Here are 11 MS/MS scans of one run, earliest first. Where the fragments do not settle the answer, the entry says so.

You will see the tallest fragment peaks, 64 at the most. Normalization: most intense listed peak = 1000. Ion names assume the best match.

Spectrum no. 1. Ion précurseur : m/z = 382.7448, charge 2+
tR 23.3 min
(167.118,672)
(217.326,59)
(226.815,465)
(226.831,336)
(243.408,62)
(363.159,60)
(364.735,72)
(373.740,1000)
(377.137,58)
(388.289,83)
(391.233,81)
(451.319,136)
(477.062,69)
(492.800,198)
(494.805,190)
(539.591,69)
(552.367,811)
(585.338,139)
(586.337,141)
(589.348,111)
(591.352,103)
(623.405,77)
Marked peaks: no ion series assigned
Potential peptides: not identified
Observed mass: 763.475 Da

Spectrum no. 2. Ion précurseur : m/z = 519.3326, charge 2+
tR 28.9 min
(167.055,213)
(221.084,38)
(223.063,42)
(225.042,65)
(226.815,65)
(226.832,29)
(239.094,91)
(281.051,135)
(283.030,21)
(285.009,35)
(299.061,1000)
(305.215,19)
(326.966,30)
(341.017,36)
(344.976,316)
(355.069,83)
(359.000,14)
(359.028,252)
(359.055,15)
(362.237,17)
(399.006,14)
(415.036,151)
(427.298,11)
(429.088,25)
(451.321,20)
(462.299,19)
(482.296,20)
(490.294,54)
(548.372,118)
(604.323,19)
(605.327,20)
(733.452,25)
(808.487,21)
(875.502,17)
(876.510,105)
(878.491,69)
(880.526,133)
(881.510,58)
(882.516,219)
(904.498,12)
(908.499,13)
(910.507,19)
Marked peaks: no ion series assigned
Potential peptides: no peptide assigned
Observed mass: 1036.651 Da

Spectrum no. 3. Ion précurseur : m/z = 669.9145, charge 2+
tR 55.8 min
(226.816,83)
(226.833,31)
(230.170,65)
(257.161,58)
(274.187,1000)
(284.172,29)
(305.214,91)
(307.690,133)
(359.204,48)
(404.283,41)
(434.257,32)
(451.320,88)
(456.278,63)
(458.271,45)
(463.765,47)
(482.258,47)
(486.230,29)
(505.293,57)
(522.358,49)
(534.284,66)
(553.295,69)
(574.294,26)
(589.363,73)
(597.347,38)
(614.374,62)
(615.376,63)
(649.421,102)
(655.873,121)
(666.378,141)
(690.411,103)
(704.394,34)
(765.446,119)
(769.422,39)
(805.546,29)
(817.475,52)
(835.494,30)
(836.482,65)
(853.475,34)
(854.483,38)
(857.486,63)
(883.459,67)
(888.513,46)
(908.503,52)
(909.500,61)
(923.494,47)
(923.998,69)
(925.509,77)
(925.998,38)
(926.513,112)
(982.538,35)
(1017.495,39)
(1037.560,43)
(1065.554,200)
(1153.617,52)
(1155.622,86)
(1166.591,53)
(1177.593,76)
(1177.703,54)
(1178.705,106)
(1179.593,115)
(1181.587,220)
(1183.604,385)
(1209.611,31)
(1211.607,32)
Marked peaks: 451.320 y1 +K(tmtpro) | 522.358 y2 +A | 805.546 y5 +LGL | 534.284 b2 +(tmtpro)-ND | 704.394 b4 +LG | 817.475 b5 +L | 888.513 b6 +A | 305.214 intact tag
Potential peptides: {"(tmtpro)-NDLGLAK(tmtpro)": 0.40}
Observed mass: 1337.814 Da
Further peaks fit a co-eluting peptide: (tmtpro)-VGGATYQVPVDVRPSR (3+, m/z 669.04): 359.204 y3 | 589.363 b4 | 614.374 y5 | 690.411 b5 | 853.475 b6

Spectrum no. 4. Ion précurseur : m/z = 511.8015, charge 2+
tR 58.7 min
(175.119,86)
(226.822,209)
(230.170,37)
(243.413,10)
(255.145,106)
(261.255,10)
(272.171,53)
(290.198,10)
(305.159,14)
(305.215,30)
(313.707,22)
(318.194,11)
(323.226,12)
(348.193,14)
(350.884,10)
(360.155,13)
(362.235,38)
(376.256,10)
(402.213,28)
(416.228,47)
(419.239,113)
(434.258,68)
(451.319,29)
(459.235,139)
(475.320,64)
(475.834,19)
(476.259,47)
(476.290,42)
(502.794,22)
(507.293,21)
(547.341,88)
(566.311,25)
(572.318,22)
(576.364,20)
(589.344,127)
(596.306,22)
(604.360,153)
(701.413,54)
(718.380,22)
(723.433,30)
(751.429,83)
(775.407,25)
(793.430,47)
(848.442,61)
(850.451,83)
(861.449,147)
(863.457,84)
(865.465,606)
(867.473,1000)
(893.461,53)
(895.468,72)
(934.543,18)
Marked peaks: no ion series assigned
Potential peptides: unidentified
Observed mass: 1021.588 Da

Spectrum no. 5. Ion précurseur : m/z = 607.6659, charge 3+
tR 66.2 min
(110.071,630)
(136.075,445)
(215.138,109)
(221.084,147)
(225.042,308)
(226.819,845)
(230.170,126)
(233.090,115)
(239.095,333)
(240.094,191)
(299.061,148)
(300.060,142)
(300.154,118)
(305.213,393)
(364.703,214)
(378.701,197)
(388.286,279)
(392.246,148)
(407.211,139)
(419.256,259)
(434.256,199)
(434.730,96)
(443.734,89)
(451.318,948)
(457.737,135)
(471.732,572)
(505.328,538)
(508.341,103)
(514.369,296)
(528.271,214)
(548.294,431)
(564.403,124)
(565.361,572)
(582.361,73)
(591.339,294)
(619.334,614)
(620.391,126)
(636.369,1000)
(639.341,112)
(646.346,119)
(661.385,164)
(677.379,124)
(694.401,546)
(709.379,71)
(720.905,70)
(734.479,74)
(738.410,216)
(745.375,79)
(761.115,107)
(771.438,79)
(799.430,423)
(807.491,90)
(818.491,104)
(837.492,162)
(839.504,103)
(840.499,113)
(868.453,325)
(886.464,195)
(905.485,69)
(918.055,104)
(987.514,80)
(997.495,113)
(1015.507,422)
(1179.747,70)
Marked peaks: no ion series assigned
Potential peptides: unassigned
Observed mass: 1819.976 Da

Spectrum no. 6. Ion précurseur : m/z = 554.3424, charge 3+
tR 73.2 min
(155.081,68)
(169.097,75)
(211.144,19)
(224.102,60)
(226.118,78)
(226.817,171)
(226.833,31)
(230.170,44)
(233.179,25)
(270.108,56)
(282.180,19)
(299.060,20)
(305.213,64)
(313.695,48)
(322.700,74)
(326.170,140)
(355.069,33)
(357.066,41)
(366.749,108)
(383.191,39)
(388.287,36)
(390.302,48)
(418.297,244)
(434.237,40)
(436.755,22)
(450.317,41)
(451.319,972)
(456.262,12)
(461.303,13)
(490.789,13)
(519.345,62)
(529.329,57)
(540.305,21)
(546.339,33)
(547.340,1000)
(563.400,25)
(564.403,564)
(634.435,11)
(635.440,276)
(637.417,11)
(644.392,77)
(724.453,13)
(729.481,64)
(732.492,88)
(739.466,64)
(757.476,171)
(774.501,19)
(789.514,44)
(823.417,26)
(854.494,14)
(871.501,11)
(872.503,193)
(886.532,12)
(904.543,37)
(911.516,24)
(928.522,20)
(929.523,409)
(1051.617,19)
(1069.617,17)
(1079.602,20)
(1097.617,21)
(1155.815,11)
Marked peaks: 451.319 y1 +K(tmtpro) | 564.403 y2 +L | 635.440 y3 +A | 732.492 y4 +P | 366.749 y4²⁺ | 789.514 y5 +G | 904.543 y6 +D | 418.297 b1 +(tmtpro)-L | 547.340 b2 +E | 644.392 b3 +P | 757.476 b4 +L | 872.503 b5 +D | 929.523 b6 +G | 1097.617 b8 +PA | 886.532 y6-H2O | 529.329 b2-H2O | 739.466 b4-H2O | 854.494 b5-H2O | 911.516 b6-H2O | 1079.602 b8-H2O | 390.302 a1 | 519.345 a2 | 729.481 a4 | 1069.617 a8 | 155.081 int GP | 169.097 int PA | 211.144 int PL | 226.118 int GPA | 270.108 int DGP | 282.180 int PAL | 326.170 int PLD | 383.191 int PLDG | 305.213 intact tag
Potential peptides: {"(tmtpro)-LEPLDGPALK(tmtpro)": 0.75, "(tmtpro)-LEPLDGPAIK(tmtpro)": 0.20}
These differ only by I and L, which have the same mass.
Observed mass: 1660.005 Da

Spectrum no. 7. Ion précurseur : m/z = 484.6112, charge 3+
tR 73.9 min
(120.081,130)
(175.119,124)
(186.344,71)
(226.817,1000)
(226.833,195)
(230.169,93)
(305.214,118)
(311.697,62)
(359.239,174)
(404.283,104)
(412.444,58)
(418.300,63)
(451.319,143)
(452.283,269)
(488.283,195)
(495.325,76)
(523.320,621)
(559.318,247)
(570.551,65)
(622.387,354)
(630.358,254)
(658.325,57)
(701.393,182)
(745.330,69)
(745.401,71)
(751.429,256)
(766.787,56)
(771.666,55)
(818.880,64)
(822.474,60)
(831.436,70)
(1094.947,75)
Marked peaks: 175.119 y1 +R | 359.239 y3 +IA | 488.283 y4 +E | 559.318 y5 +A | 630.358 y6 +A | 701.393 y7 +A | 452.283 b1 +(tmtpro)-F | 523.320 b2 +A | 622.387 b3 +V | 751.429 b4 +E | 822.474 b5 +A | 495.325 a2 | 120.081 Imm-F | 305.214 intact tag
Potential peptides: {"(tmtpro)-FAVEAAAEIAR": 0.99}
Elemental formula: C59[13C]7H107N15[15N]2O19
Error: +0.9 ppm
Share of listed intensity explained: 56%
Backbone bonds with an ion: 9 of 10
Observed mass: 1450.812 Da

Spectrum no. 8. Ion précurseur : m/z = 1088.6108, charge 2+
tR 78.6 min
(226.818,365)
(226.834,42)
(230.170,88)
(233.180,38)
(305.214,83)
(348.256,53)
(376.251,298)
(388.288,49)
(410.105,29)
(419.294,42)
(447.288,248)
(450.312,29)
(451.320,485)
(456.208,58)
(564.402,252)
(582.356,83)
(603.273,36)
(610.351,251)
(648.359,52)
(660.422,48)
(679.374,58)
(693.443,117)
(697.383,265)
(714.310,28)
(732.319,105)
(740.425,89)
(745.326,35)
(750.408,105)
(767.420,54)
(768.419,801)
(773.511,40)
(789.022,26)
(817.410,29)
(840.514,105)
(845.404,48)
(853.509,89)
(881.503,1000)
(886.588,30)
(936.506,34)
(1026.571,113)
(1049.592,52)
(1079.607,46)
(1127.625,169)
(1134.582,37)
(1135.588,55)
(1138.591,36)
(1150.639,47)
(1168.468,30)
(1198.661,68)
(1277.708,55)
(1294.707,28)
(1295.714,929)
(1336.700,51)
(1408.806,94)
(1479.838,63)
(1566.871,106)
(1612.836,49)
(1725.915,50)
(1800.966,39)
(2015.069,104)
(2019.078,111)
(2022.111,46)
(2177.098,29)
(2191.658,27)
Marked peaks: 451.320 y1 +K(tmtpro) | 564.402 y2 +I | 693.443 y3 +E | 840.514 y4 +F | 1026.571 y6 +GE | 1127.625 y7 +T | 1198.661 y8 +A | 1295.714 y9 +P | 648.359 y9²⁺ | 1408.806 y10 +L | 1479.838 y11 +A | 740.425 y11²⁺ | 1566.871 y12 +S | 1800.966 y14 +AY | 376.251 b1 +(tmtpro)-A | 447.288 b2 +A | 610.351 b3 +Y | 697.383 b4 +S | 768.419 b5 +A | 881.503 b6 +L | 1049.592 b8 +PA | 1150.639 b9 +T | 1336.700 b11 +GE | 1277.708 y9-H2O | 679.374 b4-H2O | 750.408 b5-H2O | 348.256 a1 | 419.294 a2 | 582.356 a3 | 853.509 a6 | 1079.607 prec-H2O²⁺ | 456.208 int PATGE | 603.273 int PATGEF | 305.214 intact tag
Potential peptides: {"(tmtpro)-AAYSALPATGEFEIK(tmtpro)": 0.99}
Elemental formula: C88[13C]14H160N18[15N]4O29
Error: -0.1 ppm
Share of listed intensity explained: 79%
Backbone bonds with an ion: 13 of 14
Observed mass: 2175.207 Da

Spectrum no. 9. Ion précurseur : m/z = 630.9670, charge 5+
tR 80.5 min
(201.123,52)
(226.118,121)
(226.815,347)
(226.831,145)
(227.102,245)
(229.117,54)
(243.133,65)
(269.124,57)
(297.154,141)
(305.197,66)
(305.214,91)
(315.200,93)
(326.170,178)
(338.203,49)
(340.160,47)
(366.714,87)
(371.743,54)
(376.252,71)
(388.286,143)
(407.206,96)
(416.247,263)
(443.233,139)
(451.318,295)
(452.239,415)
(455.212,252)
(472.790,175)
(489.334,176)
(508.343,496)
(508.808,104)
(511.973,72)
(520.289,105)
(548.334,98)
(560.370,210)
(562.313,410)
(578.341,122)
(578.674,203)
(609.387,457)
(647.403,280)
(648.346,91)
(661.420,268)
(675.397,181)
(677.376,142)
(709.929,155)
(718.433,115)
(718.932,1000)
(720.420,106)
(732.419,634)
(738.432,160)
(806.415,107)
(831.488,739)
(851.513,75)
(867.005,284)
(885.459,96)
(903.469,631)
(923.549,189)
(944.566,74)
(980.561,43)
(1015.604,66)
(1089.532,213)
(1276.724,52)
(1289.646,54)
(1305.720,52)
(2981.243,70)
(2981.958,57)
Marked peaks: 451.318 y1 +K(tmtpro) | 508.343 y2 +G | 609.387 y3 +T | 305.197 y3²⁺ | 738.432 y4 +E | 851.513 y5 +L | 980.561 y6 +E | 1305.720 y9 +PEV | 376.252 b1 +(tmtpro)-A | 489.334 b2 +L | 560.370 b3 +A | 647.403 b4 +S | 661.420 b7²⁺ +LEK(tmtpro) | 718.932 b8²⁺ +D | 831.488 b10²⁺ +PQ | 867.005 b11²⁺ +A | 923.549 b12²⁺ +I | 720.420 y4-H2O | 709.929 b8-H2O²⁺ | 201.123 int SL | 226.118 int PQ | 227.102 int PE | 229.117 int EV | 243.133 int LE | 297.154 int PQA | 326.170 int PEV | 455.212 int PEVE | 548.334 int K(tmtpro)D | 677.376 int EK(tmtpro)D | 305.214 intact tag
Potential peptides: {"(tmtpro)-ALASLEK(tmtpro)DPQAIPEVELETGK(tmtpro)": 0.99}
Elemental formula: C122[13C]21H239N27[15N]6O44
Error: -0.6 ppm
Share of listed intensity explained: 54%
Backbone bonds with an ion: 15 of 20
Observed mass: 3149.799 Da

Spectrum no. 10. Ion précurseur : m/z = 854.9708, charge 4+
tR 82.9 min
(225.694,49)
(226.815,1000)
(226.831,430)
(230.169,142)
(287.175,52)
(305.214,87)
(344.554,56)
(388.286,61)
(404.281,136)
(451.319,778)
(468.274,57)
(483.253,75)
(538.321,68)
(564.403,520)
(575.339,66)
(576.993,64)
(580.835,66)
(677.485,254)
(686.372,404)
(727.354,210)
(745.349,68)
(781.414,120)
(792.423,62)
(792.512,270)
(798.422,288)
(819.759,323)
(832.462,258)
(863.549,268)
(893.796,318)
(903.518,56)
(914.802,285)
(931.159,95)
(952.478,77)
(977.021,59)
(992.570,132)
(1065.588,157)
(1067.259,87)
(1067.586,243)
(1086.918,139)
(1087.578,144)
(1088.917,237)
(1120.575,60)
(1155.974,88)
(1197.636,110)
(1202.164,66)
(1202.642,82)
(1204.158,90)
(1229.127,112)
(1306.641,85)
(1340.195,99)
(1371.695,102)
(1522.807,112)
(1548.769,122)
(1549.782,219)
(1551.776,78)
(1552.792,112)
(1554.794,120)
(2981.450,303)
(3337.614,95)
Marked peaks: no ion series assigned
Potential peptides: unknown
Observed mass: 3415.854 Da

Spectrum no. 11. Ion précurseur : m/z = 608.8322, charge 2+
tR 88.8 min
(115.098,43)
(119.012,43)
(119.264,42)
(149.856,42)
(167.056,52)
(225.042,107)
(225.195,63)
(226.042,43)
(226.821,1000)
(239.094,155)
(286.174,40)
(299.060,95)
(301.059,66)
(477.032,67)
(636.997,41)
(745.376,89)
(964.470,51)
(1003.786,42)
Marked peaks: no ion series assigned
Potential peptides: unknown
Observed mass: 1215.650 Da

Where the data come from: The sample is from Bdellovibrio bacteriovorus HD100. Sample conditions: strain: HD100 and K-12 MG1655; material: cell pellet; genotype: wild type; medium: Ca/HEPES buffer. Proteins were cut into peptides with trypsin. Instrument | Orbitrap Fusion Lumos.